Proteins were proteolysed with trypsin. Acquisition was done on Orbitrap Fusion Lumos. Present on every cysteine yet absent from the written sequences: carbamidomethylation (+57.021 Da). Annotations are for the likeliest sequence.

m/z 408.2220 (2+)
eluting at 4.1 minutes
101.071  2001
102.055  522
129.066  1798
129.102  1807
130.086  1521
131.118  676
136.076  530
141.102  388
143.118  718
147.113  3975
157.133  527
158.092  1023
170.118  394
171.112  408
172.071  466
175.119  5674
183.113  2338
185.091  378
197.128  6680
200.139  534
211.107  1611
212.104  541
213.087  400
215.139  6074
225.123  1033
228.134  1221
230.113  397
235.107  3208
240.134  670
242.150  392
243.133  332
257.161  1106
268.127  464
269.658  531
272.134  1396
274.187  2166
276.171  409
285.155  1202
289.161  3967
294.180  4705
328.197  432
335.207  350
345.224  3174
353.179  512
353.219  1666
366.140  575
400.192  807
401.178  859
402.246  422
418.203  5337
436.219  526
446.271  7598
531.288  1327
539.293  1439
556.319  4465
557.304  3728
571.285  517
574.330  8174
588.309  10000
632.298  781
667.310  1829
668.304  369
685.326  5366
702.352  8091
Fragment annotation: {"175.119": "y1 +R", "289.161": "y2 +N", "418.203": "y3 +E", "531.288": "y4 +L", "588.309": "y5 +G", "702.352": "y6 +N", "228.134": "b2 +LN", "285.155": "b3 +G", "158.092": "y1-NH3", "272.134": "y2-NH3", "400.192": "y3-H2O", "401.178": "y3-NH3", "571.285": "y5-NH3", "685.326": "y6-NH3", "211.107": "b2-NH3", "268.127": "b3-NH3", "200.139": "a2", "257.161": "a3", "102.055": "E immonium"}
Shortlist:
  LNGLENR [60%]
  INGLENR [40%]
I/L variants: identical fragment masses.